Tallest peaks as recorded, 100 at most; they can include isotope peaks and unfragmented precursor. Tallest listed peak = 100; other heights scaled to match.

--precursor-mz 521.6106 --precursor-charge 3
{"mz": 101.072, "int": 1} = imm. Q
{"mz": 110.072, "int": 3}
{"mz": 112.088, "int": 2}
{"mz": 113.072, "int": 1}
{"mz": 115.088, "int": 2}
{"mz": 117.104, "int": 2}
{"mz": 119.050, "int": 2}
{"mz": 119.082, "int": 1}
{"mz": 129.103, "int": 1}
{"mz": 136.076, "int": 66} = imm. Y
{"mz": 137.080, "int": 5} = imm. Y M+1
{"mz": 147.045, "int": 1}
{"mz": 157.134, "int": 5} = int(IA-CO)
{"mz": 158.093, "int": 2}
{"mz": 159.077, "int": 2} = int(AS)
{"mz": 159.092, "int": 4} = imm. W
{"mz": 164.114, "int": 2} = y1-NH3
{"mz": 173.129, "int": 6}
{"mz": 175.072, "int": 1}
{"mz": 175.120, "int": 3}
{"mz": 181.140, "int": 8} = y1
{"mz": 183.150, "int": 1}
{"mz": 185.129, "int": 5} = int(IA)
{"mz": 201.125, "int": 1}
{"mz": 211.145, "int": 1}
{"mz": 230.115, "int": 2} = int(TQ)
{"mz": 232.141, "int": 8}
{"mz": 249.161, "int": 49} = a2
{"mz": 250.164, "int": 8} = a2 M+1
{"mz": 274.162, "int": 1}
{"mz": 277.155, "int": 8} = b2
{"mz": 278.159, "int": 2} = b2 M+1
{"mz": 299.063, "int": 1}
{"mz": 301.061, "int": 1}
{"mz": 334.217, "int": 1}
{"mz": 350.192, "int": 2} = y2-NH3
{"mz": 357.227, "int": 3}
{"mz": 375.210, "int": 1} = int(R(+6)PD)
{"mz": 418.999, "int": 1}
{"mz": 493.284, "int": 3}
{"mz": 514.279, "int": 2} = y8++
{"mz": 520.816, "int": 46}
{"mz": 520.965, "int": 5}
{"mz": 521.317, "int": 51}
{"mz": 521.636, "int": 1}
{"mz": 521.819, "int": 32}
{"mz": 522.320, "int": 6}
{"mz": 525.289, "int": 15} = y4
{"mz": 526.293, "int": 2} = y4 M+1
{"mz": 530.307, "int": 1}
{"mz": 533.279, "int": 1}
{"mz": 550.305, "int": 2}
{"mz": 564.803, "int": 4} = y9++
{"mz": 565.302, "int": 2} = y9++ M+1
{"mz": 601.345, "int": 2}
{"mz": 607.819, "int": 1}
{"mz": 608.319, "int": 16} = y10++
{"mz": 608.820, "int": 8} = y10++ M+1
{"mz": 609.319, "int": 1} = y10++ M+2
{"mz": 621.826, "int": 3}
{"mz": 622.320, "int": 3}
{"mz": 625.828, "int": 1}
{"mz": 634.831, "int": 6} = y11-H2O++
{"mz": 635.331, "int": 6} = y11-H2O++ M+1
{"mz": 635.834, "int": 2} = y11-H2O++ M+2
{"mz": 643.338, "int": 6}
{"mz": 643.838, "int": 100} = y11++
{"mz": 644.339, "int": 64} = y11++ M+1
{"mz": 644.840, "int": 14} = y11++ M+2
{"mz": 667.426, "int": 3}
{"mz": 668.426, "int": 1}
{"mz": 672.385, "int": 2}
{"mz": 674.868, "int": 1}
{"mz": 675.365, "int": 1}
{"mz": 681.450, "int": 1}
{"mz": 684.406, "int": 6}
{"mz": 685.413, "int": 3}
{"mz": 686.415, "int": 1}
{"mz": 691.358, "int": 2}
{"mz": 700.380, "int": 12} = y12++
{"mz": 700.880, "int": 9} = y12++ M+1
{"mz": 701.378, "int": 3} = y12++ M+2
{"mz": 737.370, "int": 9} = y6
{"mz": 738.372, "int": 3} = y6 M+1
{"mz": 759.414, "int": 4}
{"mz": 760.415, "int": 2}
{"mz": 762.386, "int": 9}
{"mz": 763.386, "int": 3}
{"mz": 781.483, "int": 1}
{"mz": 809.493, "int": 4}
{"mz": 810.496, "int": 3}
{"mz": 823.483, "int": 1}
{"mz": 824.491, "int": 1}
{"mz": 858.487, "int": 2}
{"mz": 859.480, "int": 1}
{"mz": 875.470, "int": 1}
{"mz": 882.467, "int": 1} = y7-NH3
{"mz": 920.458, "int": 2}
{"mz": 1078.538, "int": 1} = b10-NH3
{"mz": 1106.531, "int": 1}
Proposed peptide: YIASTQR(+6)PDGTWR(+6)
How sure: 99%
Elemental formula: C56[13C]12H103N21O21
Monoisotopic mass: 1561.8040 Da
Intensity explained: 62%
Bonds covered: 8 of 12
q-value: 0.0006
From protein: Partner of Y14 and mago (PYM1, Q9BRP8)
Residues: 15-27
Observed mass: 1561.810 Da
Order taken from the database: Q6-R7, P8-D9, G10-W12

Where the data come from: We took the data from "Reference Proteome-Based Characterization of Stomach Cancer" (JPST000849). Organism(s): Homo sapiens. Sample conditions: strain: SNU-16; material: cells; health: stomach cancer; fraction: fraction 6. The peptides result from digestion with trypsin. Fragmentation: HCD; instrument: Q Exactive.